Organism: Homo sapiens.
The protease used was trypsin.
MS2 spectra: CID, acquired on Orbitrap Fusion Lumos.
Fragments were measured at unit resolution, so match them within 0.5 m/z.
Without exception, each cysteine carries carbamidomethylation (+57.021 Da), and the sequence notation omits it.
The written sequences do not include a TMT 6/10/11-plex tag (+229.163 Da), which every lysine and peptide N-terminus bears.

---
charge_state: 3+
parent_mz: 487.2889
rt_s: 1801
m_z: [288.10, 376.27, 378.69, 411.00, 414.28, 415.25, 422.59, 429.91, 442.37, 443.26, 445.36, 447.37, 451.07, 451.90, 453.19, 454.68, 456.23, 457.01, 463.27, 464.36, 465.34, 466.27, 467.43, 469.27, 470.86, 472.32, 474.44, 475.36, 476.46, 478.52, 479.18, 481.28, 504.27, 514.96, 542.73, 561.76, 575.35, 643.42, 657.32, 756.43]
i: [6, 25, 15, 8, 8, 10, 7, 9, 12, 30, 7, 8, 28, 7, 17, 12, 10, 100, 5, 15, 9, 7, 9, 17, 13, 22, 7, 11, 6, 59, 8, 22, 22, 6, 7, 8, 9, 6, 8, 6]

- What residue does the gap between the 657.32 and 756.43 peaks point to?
  The difference is 99.11, which corresponds to valine (V), residue mass 99.07.

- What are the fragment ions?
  {"376.27": "y1", "378.69": "b5^2", "443.26": "b6^2", "457.01": "b2", "478.52": "b7^2", "481.28": "precursor-H2O^3", "504.27": "y2", "575.35": "y3", "657.32": "b4", "756.43": "b5"}

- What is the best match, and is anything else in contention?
  QVAEVEAQK (confidence 99%)

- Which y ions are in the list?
  y1, y2 and y3.